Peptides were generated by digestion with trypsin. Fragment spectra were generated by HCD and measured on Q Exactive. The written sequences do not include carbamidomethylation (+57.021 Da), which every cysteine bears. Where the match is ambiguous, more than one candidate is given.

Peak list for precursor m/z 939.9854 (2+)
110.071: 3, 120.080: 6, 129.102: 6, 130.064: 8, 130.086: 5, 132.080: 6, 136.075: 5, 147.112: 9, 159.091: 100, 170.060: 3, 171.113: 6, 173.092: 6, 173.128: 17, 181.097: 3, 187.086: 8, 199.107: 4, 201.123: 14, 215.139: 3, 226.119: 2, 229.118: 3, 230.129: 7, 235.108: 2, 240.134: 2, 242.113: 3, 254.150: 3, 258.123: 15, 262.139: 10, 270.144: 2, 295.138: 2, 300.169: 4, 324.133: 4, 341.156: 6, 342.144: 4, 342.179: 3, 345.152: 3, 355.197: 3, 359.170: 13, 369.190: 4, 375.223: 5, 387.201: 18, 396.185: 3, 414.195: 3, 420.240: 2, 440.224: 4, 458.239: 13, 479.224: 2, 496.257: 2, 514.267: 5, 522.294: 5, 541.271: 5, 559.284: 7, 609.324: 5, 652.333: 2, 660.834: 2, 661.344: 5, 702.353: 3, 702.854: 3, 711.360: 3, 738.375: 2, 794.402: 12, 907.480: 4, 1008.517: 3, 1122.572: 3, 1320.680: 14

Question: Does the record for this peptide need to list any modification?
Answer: None to report.

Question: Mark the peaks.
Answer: 147.11 [y1 +K]; 262.14 [y2 +D]; 375.22 [y3 +I]; 522.29 [y4 +F]; 609.32 [y5 +S]; 794.40 [y7 +GQ]; 907.48 [y8 +L]; 1008.52 [y9 +T]; 1122.57 [y10 +N]; 1320.68 [y12 +PT]; 660.83 [y12^2]; 711.36 [y13^2 +T]; 201.12 [b2 +SL]; 387.20 [b3 +W]; 458.24 [b4 +A]; 559.28 [b5 +T]; 129.10 [y1-H2O]; 130.09 [y1-NH3]; 496.26 [y9-NH3^2]; 652.33 [y12-NH3^2]; 702.35 [y13-H2O^2]; 702.85 [y13-NH3^2]; 738.38 [y14-NH3^2]; 369.19 [b3-H2O]; 440.22 [b4-H2O]; 541.27 [b5-H2O]; 173.13 [a2]; 171.11 [LG internal]; 173.09 [AT internal]; 181.10 [TP-H2O internal]; 199.11 [TP internal]; 215.14 [TL internal]; 229.12 [ID internal]; 230.13 [WA-CO internal]; 235.11 [SF internal]; 258.12 [WA internal]; 270.14 [ATP internal]; 300.17 [LW internal]; 359.17 [WAT internal]; 414.20 [TPTN internal]; 120.08 [immonium F]; 159.09 [immonium W]

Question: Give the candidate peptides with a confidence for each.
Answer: SLWATPTNTLGQSFIDK (confidence 99%)

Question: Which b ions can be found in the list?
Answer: b2, b3, b4 and b5.